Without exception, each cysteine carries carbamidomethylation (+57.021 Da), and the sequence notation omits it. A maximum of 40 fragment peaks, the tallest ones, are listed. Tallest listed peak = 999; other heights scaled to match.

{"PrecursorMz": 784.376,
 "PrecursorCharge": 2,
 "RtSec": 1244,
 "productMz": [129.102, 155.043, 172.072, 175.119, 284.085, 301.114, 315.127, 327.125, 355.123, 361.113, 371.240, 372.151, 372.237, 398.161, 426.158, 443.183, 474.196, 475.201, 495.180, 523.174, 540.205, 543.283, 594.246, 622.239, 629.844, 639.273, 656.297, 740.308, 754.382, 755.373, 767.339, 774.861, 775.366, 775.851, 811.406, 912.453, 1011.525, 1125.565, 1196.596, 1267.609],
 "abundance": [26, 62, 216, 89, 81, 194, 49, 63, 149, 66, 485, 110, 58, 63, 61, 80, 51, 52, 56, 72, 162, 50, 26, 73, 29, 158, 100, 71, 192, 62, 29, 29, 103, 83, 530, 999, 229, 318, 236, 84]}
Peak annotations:
175.119: y1 +R
371.240: y3 +PV
543.283: y5 +GD
754.382: y7 +PN
811.406: y8 +G
912.453: y9 +T
1011.525: y10 +V
1125.565: y11 +N
1196.596: y12 +A
172.072: b2 +GN
301.114: b3 +E
372.151: b4 +A
443.183: b5 +A
656.297: b7 +NV
155.043: b2-17
284.085: b3-17
355.123: b4-17
426.158: b5-17
540.205: b6-17
639.273: b7-17
775.366: precursor-18^2+
315.127: int NEA
Best match: GNEAANVTGPNGDPVR (prob. 0.99)
Calculated mass: 1566.7386 Da; Intensity explained: 82%; Cleavages seen: 11 of 15; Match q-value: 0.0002; Protein: Cold-shock domain-containing protein (PSYICH_LOCUS6007, A0A9P0CRX9); Position in protein: 88-103; Organism: Psylliodes chrysocephalus; Neutral mass: 1566.737 Da

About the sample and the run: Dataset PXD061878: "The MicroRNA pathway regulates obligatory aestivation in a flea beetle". Species: Psylliodes chrysocephalus. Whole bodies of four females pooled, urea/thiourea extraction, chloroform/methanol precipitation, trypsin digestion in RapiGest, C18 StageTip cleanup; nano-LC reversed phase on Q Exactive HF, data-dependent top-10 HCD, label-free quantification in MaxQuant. Sample details: material: whole body, adult females (pool of 4). Digest: trypsin. Ion dissociation was performed by HCD.